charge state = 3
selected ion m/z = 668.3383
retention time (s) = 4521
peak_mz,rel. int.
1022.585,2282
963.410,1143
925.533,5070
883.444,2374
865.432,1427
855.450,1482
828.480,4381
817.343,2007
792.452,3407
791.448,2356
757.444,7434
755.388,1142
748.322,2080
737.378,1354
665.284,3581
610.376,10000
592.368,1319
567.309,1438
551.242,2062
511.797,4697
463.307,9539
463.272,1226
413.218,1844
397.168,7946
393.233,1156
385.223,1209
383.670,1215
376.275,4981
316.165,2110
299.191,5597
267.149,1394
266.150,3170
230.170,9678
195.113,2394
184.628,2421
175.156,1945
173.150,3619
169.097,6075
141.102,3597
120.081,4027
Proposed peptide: (tmt)-S(ph)PGNTSQPPAFFSK(tmt)
Estimated probability: 0.99
PTMs: a TMT 6/10/11-plex tag on the N-terminus, phosphorylation on S1 and a TMT 6/10/11-plex tag on K14
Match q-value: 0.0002
Protein match: Nuclear receptor corepressor 2 (NCOR2, Q9Y618)
Position in protein: 2258-2271
Species: Homo sapiens
Precursor neutral mass: 2001.993 Da
Order not shown by the fragments: P2-G3, T5-Q7
Fragment ions: 120.081 immonium F, 141.102 internal PA-CO, 169.097 internal PA, 195.113 internal PP, 230.170 intact tag, 266.150 internal PPA, 316.165 internal PAF, 376.275 y1, 397.168 b1, 413.218 internal PPAF, 463.272 y6++, 463.307 y2, 511.797 y7++, 551.242 b3, 567.309 b4-H3PO4, 592.368 y3-H2O, 610.376 y3, 665.284 b4, 748.322 b5-H2O, 757.444 y4, 828.480 y5, 883.444 b7-H3PO4, 925.533 y6, 963.410 b7-H2O, 1022.585 y7

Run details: organism=Homo sapiens. Sample conditions: strain: HuCCT1; material: biliary tract cancer cells; extract: IMAC phosphopeptide enrichment. Digestion protease: trypsin. Instrument for these spectra: Q Exactive.